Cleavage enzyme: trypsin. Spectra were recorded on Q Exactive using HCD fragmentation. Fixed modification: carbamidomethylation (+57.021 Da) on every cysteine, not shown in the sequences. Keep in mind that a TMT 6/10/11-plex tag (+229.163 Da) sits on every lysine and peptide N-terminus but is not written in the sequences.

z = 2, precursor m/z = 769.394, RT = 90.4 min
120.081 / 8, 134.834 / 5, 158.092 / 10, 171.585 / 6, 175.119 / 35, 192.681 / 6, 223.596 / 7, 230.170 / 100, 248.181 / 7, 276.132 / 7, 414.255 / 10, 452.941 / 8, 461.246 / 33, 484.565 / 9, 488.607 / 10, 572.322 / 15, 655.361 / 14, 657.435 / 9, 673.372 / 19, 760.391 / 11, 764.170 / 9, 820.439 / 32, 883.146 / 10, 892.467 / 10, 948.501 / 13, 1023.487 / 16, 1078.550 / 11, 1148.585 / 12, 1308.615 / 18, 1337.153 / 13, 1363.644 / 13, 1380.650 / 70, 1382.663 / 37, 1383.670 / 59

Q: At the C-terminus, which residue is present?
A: Arginine, symbol R.

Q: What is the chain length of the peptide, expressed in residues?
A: A total of 12 residues.

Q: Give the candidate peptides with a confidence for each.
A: PSTGTFQEAQSR, confident

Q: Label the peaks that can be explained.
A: 175.119 is y1; 461.246 is y4; 1023.487 is y9; 414.255 is b2; 572.322 is b4; 673.372 is b5; 820.439 is b6; 948.501 is b7; 1148.585 is b9; 158.092 is y1-NH3; 655.361 is b5-H2O; 760.391 is parent-H2O++; 120.081 is imm F; 230.170 is tag ion